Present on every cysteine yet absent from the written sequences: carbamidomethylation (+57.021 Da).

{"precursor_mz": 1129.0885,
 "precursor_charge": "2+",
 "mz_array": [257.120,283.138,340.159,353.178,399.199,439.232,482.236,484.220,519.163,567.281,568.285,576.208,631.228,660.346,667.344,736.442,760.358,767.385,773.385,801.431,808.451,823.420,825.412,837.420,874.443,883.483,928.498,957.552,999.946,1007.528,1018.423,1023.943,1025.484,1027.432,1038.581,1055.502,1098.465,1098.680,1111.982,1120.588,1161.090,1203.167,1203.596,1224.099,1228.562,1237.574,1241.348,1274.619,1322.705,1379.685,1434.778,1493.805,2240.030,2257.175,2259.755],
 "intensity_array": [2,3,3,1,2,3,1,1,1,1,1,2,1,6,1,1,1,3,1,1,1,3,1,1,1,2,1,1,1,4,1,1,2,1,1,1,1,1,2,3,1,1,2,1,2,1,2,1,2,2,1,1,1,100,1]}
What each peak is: {"b4+": 283.14, "b5+": 340.16, "b6+": 439.23, "b8+": 567.28, "y5+": 660.35, "y6+": 823.42, "b12+": 837.42, "b14+": 1007.53, "prec-NH3++": 1120.59, "b19+": 1434.78, "prec+": 2257.18}
Peptide call: PAGGGVGAGAAAVASAGVIYPYQPR [90%]
Chemical formula: C101H157N29O30
Calculated monoisotopic mass: 2256.1651 Da
Mass error: -1.2 ppm
Cleavages seen: 8 of 24
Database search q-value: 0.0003
Protein match: Lysyl oxidase homolog 1 (LOXL1, Q08397)
Species: Homo sapiens
Stretches of unproven order: P1-G4, G7-A8, G9-A12, V13-A14, S15-I19, P21-R25

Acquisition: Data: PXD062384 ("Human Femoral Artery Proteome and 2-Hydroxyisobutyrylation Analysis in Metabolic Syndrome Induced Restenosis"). Organism: Homo sapiens. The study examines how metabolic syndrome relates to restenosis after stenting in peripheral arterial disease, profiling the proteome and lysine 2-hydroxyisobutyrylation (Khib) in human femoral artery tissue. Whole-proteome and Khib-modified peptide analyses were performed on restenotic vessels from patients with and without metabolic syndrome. Proteins were subjected to digestion with trypsin. The instrument used was timsTOF Pro. These are deconvoluted peaks, so an ion of higher charge, the precursor included, can appear at its 1+ m/z.